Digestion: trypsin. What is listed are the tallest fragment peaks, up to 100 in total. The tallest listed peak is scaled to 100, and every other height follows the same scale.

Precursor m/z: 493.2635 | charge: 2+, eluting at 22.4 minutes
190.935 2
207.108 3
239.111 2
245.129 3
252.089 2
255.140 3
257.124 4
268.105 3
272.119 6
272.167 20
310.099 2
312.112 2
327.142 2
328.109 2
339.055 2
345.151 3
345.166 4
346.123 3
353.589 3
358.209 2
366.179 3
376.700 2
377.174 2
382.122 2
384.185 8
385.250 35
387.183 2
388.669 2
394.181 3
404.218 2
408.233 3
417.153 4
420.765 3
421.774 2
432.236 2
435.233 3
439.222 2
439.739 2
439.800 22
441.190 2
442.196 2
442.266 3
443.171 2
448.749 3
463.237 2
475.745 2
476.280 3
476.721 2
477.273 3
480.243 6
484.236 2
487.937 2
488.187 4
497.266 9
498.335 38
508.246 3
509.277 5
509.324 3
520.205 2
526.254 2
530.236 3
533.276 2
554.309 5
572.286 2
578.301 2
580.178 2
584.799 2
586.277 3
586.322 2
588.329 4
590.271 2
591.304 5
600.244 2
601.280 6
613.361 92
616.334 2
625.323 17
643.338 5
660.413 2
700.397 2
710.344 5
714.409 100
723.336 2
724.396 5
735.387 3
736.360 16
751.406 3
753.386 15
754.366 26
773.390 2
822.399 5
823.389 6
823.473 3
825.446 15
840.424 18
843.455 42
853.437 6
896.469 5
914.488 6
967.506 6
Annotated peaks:
y2 +PR	272.167
y3 +I	385.250
y4 +I	498.335
y5 +D	613.361
y6 +T	714.409
y7 +E	843.455
y8 +A	914.488
b3 +AAE	272.119
b5 +TD	488.187
b6 +I	601.280
y2-17	255.140
y7-18	825.446
y8-18	896.469
y8-18^2+	448.749
internal-ETD-18	328.109
internal-ETD	346.123
Ranking:
#1 AAETDIIPR 99%
Mods: none
Calculated mass: 984.5240 Da
Explained intensity: 52%
Bond coverage: 7 of 8
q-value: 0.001
Measured neutral mass: 984.512 Da
Order not shown by the fragments: P8-R9